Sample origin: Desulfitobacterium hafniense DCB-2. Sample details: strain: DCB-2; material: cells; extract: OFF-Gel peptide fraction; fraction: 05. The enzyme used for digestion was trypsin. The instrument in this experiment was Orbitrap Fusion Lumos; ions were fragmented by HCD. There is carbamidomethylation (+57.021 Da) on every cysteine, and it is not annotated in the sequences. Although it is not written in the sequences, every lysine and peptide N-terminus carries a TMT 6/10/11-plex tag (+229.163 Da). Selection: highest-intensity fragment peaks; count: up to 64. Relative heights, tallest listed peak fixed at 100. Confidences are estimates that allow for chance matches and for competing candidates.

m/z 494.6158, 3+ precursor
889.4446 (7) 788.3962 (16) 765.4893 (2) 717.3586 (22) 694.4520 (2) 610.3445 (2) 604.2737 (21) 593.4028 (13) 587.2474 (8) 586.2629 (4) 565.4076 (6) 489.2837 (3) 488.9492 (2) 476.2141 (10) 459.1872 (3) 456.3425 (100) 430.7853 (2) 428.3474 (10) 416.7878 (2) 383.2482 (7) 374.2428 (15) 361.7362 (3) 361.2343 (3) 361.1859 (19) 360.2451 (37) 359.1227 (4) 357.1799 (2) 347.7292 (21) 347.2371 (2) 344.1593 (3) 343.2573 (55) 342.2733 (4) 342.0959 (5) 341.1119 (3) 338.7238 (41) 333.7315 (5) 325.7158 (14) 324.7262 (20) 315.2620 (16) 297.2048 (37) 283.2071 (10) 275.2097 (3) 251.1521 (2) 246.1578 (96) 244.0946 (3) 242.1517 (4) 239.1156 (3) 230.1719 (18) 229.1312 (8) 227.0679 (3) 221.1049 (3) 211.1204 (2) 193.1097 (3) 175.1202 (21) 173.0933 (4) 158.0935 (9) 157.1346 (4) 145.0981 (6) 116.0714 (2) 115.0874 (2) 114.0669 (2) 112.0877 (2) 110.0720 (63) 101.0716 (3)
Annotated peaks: 175.1202 y1, 246.1578 y2, 361.1859 y3, 476.2141 y4, 604.2737 y5, 717.3586 y6, 788.3962 y7, 889.4446 y8, 343.2573 b1, 456.3425 b2, 593.4028 b3, 297.2048 b3^2+, 694.4520 b4, 347.7292 b4^2+, 765.4893 b5, 383.2482 b5^2+, 158.0935 y1-NH3, 229.1312 y2-NH3, 344.1593 y3-NH3, 459.1872 y4-NH3, 586.2629 y5-H2O, 587.2474 y5-NH3, 338.7238 b4-H2O^2+, 374.2428 b5-H2O^2+, 430.7853 b6-H2O^2+, 315.2620 a1, 428.3474 a2, 565.4076 a3, 145.0981 internal-TA-CO, 173.0933 internal-TA, 211.1204 internal-HT-CO, 221.1049 internal-HT-H2O, 239.1156 internal-HT, 242.1517 internal-LQ, 244.0946 internal-QD, 251.1521 internal-IH, 357.1799 internal-LQD, 359.1227 internal-QDD, 101.0716 Imm-Q, 110.0720 Imm-H, 112.0877 Imm-R-NH3, 230.1719 whole tag
First choice: IIHTALQDDAR 0.99
Mods: only the fixed ones | Chemical formula: C61[13C]4H109N18[15N]O20 | Monoisotopic mass: 1480.8201 Da | Precursor error: +3.7 ppm | Explained intensity: 84% | Cleavages seen: 10 of 10 | Source protein: RNA-binding protein KhpB (khpB, B8G0L4) | Neutral mass: 1480.826 Da | Residues whose order the peaks leave open: none